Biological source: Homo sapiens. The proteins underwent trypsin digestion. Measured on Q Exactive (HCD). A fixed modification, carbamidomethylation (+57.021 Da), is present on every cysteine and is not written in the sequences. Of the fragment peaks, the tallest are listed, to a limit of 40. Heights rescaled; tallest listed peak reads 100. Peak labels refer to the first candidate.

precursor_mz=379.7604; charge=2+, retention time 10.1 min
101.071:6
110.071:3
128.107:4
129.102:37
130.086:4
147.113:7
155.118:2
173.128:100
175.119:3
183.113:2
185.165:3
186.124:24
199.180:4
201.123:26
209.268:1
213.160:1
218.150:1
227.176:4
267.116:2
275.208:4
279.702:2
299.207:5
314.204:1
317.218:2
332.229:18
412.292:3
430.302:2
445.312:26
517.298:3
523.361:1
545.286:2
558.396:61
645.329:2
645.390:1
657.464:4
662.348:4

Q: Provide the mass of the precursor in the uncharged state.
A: 757.506 Da = 2 × (m/z − 1.00728).

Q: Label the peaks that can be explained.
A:
147.113: y1 +K
275.208: y2 +K
332.229: y3 +G
445.312: y4 +L
558.396: y5 +I
279.702: y5++
657.464: y6 +V
201.123: b2 +TV
314.204: b3 +I
129.102: y1-H2O
130.086: y1-NH3
183.113: b2-H2O
173.128: a2
185.165: int VI-CO
186.124: int GK
199.180: int IL-CO
213.160: int VI
227.176: int IL
299.207: int LGK
412.292: int ILGK

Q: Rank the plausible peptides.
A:
1. TVILGKK (firm)